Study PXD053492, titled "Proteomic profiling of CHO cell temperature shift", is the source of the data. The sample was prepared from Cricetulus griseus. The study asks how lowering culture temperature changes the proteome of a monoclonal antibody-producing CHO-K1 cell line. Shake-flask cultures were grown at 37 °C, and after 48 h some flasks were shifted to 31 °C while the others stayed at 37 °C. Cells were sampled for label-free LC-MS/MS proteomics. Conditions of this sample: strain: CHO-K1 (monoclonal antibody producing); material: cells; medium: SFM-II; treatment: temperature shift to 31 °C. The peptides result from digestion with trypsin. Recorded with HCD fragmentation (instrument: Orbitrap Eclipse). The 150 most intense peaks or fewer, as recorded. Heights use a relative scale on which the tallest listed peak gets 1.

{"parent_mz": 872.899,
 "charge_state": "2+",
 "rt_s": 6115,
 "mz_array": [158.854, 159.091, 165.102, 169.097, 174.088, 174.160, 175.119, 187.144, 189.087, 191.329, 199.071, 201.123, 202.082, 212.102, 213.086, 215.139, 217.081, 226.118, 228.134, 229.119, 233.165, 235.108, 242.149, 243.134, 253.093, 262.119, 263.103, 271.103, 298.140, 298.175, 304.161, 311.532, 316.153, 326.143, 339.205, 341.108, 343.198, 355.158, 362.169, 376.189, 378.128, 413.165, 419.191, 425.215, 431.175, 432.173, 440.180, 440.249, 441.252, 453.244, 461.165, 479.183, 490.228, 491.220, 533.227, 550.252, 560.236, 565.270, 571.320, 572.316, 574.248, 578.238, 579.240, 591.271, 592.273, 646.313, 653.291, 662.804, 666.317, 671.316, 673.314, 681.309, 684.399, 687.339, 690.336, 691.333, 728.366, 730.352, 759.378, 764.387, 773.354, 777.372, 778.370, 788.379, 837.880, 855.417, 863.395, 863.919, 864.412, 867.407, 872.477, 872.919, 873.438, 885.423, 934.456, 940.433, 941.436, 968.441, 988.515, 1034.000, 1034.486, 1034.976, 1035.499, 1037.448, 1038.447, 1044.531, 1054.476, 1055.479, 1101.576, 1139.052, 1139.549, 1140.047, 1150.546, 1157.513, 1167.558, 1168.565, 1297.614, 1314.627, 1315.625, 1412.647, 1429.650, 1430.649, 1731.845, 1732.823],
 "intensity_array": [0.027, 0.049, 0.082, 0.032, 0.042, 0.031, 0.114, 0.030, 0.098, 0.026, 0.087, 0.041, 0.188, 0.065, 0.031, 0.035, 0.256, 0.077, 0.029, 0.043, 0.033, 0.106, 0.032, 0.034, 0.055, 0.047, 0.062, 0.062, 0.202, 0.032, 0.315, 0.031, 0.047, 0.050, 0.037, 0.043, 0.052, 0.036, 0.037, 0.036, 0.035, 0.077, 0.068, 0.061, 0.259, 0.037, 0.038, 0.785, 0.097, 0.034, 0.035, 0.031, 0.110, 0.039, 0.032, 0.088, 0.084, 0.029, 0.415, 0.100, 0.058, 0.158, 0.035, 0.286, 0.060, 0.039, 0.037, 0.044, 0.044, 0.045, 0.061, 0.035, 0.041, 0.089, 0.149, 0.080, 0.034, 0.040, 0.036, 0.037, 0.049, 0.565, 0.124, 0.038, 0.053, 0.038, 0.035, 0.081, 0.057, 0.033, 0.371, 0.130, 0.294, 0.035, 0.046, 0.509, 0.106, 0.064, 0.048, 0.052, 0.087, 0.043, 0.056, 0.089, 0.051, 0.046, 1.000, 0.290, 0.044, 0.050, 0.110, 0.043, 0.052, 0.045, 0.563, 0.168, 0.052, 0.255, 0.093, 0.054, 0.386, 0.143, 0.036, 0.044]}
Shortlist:
1) DTVDFLNYSVTADER - almost certain, 99%
Molecular formula: C75H113N19O29 | Share of listed intensity explained: 57% | Measured neutral mass: 1743.783 Da
Peaks accounted for:
175.119 → y1
304.161 → y2
419.191 → y3
490.228 → y4
591.271 → y5
690.336 → y6
777.372 → y7
940.433 → y8
1054.476 → y9
1167.558 → y10
1314.627 → y11
1429.650 → y12
217.081 → b2
316.153 → b3
431.175 → b4
578.238 → b5
968.441 → b8
574.248 → y5-NH3
1150.546 → y10-NH3
1297.614 → y11-NH3
1412.647 → y12-NH3
199.071 → b2-H2O
298.140 → b3-H2O
413.165 → b4-H2O
560.236 → b5-H2O
673.314 → b6-H2O
1037.448 → b9-H2O
189.087 → a2
550.252 → a5
201.123 → int(TV)
228.134 → int(LN)
235.108 → int(DF-CO)
263.103 → int(DF)
362.169 → int(VDF)
579.240 → b5 iso1
592.273 → y5 iso1
691.333 → y6 iso1
778.370 → y7 iso1
941.436 → y8 iso1
1038.447 → b9-H2O iso1
1055.479 → y9 iso1
1168.565 → y10 iso1
1315.625 → y11 iso1
1430.649 → y12 iso1